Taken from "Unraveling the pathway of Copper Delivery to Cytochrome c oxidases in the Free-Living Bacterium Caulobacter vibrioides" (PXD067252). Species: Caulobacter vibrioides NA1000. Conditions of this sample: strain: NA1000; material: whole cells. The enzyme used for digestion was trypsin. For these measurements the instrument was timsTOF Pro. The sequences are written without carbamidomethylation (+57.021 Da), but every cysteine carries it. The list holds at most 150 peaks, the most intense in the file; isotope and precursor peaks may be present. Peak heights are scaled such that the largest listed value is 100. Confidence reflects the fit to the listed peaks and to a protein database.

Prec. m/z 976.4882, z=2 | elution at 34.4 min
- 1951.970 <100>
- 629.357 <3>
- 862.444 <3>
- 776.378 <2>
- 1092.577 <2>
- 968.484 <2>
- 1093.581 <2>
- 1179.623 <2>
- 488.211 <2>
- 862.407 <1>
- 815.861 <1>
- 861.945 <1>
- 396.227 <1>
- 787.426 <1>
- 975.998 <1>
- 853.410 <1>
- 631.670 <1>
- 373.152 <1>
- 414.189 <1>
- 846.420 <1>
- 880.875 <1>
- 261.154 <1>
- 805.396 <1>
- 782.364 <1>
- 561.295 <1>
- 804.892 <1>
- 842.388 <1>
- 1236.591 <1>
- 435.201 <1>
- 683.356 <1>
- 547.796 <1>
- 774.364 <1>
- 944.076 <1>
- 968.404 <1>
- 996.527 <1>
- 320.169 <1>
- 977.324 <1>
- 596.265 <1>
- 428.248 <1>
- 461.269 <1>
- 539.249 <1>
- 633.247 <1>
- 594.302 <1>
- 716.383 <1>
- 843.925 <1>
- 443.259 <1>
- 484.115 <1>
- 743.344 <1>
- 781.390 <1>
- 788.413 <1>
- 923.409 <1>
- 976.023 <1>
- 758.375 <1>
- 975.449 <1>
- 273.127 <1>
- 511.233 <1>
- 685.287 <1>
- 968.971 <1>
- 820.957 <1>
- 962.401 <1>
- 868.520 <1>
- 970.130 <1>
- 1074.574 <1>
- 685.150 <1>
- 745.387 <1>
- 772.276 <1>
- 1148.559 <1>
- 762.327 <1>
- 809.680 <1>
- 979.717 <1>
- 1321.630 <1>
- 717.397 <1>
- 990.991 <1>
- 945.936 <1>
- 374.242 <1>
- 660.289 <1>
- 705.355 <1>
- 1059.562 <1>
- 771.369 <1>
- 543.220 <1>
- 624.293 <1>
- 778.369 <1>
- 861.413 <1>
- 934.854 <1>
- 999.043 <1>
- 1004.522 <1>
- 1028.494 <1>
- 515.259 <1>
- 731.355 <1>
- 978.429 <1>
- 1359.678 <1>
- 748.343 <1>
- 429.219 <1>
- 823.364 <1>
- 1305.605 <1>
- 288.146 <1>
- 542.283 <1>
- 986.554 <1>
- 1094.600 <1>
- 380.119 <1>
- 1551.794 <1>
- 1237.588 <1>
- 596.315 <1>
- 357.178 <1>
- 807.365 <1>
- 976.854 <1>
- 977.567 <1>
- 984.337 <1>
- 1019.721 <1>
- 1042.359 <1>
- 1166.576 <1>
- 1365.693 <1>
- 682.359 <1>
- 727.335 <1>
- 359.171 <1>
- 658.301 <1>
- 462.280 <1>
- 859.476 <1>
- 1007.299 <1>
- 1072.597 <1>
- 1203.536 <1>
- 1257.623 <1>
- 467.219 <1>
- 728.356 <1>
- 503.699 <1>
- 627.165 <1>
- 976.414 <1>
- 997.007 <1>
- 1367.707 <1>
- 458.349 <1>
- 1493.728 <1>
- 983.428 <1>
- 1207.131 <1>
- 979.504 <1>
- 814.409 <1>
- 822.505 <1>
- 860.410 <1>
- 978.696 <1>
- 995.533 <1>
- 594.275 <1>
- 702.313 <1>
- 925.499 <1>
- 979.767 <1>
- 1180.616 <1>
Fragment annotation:
261.154: y3 +GGK
374.242: y4 +I
461.269: y5 +S
629.357: y7 +PA
716.383: y8 +S
787.426: y9 +A
995.533: y11 +AH
1092.577: y12 +P
1179.623: y13 +S
1365.693: y14 +W
683.356: y14++
776.378: y16++ +GE
804.892: y17++ +G
860.410: b8
1028.494: b10 +PA
1236.591: b12 +HA
846.420: b17++
443.259: y5-H2O
1074.574: y12-H2O
842.388: b8-H2O
1305.605: b13-H2O
1951.970: p
805.396: y17++ isotope
1093.581: y12 isotope
1180.616: y13 isotope
1237.588: b12 isotope
First choice: VMIGGEWSPAHASPASIGGK
Estimated confidence: probable, 90%
PTMs: none | Monoisotopic mass: 1950.9622 Da | Taxon: Caulobacter vibrioides | Observed mass: 1950.962 Da | Stretches of unproven order: V1-I3, G5-E6, P14-A15, G18-K20